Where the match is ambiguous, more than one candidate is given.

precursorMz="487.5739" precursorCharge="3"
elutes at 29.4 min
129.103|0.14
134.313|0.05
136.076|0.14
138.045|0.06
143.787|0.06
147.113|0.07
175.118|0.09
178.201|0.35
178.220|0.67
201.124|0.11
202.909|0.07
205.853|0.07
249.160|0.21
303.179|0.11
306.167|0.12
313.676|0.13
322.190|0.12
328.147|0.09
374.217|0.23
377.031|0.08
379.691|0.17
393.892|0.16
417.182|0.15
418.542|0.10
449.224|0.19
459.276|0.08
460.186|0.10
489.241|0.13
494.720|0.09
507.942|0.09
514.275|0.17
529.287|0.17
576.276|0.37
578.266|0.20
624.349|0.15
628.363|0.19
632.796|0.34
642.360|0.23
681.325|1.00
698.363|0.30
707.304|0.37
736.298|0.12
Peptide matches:
* VPFRGAPC(cam)SDAAGR (prob. 0.99)
Modifications: carbamidomethylation on C8; Elemental formula: C61H97N21O19S; Calculated monoisotopic mass: 1459.6990 Da; Precursor error: +0.6 ppm; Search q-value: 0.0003; Precursor neutral mass: 1459.700 Da; Order not fixed by the main ion series: F3-A6, A12-G13
Annotation:
175.118 y1
303.179 y3
306.167 b6-17(2+)
374.217 y4
417.182 y8(2+)
489.241 y5
529.287 internal PFRGA
576.276 y6
628.363 b6
632.796 y12(2+)
681.325 y13(2+)
736.298 y7

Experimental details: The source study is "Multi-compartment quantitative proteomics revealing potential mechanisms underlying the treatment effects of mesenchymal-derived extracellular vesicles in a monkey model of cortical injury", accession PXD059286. The origin of the sample is Macaca mulatta. Experimental condition: material: depleted plasma; health: cortical injury of primary motor cortex; time: 14 days after injury (before second infusion). Digestion enzyme: trypsin. The peptide ions were fragmented by HCD; the mass spectrometer was Orbitrap Fusion Lumos.